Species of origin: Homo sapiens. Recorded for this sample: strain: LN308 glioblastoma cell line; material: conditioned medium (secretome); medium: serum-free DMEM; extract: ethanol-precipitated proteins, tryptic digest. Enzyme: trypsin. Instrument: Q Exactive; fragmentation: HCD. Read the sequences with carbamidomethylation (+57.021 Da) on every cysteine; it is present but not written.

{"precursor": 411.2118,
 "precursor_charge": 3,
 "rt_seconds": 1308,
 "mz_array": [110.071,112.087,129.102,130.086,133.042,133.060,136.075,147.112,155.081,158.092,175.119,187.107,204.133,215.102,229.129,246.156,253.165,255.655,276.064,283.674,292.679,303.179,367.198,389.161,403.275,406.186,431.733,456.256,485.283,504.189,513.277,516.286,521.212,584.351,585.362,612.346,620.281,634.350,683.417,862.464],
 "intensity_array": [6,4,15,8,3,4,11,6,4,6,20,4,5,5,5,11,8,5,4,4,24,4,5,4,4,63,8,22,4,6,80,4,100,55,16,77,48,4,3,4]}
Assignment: IRADGVVDCAR, 99%
Mods: only the fixed ones | Formula: C49H86N18O17S | Error: -0.3 ppm | Bonds covered: 7 of 10 | From protein: Fibroblast growth factor 19 (FGF19, O95750) | Measured neutral mass: 1230.614 Da
Identified fragments: 112.09 Imm-R-NH3 | 133.04 Imm-C(cam) | 158.09 y1-NH3 | 175.12 y1 | 187.11 internal-VD-CO | 215.10 internal-VD | 229.13 y2-NH3 | 246.16 y2 | 253.17 b2-NH3 | 276.06 internal-DC | 389.16 y3-NH3 | 406.19 y3 | 456.26 b4 | 485.28 a5 | 504.19 y4-NH3 | 513.28 b5 | 521.21 y4 | 584.35 a6 | 612.35 b6 | 620.28 y5